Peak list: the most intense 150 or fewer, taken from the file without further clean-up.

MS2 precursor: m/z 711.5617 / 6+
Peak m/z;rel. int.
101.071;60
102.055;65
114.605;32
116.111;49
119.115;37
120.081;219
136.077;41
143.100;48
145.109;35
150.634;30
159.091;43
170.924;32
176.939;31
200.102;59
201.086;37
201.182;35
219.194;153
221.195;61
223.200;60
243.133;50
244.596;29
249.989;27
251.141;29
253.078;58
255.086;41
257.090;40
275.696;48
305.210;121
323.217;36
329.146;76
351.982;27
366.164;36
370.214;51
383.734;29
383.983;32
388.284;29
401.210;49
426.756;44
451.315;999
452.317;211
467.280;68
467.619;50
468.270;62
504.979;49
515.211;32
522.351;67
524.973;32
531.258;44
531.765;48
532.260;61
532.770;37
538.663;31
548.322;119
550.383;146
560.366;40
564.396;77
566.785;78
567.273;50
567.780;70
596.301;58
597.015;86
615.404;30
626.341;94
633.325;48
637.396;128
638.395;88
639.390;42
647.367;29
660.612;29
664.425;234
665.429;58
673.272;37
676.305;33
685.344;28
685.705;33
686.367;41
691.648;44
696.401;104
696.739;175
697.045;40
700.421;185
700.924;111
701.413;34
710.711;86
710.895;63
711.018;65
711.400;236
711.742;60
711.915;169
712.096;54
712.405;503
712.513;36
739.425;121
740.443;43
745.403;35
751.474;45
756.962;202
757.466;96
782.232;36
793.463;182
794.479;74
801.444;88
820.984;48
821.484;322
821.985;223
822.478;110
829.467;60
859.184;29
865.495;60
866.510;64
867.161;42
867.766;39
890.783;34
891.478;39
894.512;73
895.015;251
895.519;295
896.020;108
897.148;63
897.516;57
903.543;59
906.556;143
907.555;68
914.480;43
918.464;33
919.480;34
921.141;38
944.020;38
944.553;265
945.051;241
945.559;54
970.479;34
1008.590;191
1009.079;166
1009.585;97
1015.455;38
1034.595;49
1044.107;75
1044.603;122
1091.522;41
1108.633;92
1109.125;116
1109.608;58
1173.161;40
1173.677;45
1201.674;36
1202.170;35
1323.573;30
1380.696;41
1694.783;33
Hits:
  (+304.21)-YTGLLDK(+304.21)LEFVQAEQGTDAAVATEAQLENVK(+304.21) [very strong, 99%]
Modified residues: an iTRAQ 8-plex tag on the N-terminus, an iTRAQ 8-plex tag on K7 and an iTRAQ 8-plex tag on K31
Elemental formula: C168[13C]21H307N46[15N]3O61
Explained intensity: 45%
Backbone bonds with an ion: 15 of 30
Species: Phaeodactylum tricornutum
Neutral mass: 4263.327 Da
Stretches of unproven order: T2-G3, L5-K7, E14-Q26
Fragment matches: 451.315 [y1], 550.383 [y2], 275.696 [y2 2+], 664.425 [y3], 793.463 [y4], 906.556 [y5], 468.270 [b1], 626.341 [b3], 739.425 [b4], 700.421 [b7 2+], 756.962 [b8 2+], 821.484 [b9 2+], 895.015 [b10 2+], 944.553 [b11 2+], 1008.590 [b12 2+], 1044.107 [b13 2+], 200.102 [internal QA], 201.086 [internal AE], 243.133 [internal LE], 329.146 [internal QAE], 101.071 [imm Q], 102.055 [imm E], 136.077 [imm Y], 305.210 [tag ion], 116.111 [reporter ion], 119.115 [reporter ion], 452.317 [y1 13C], 665.429 [y3 13C], 700.924 [b7 2+ 13C], 757.466 [b8 2+ 13C], 821.985 [b9 2+ 13C], 895.519 [b10 2+ 13C], 896.020 [b10 2+ 13C2], 907.555 [y5 13C], 945.051 [b11 2+ 13C], 945.559 [b11 2+ 13C2], 1044.603 [b13 2+ 13C]

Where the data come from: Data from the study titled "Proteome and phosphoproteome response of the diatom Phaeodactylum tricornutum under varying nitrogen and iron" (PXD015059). Species of origin: Phaeodactylum tricornutum. Recorded for this sample: material: cells. Enzyme used for proteolysis: trypsin. Mass spectrometer used: LTQ Orbitrap Velos.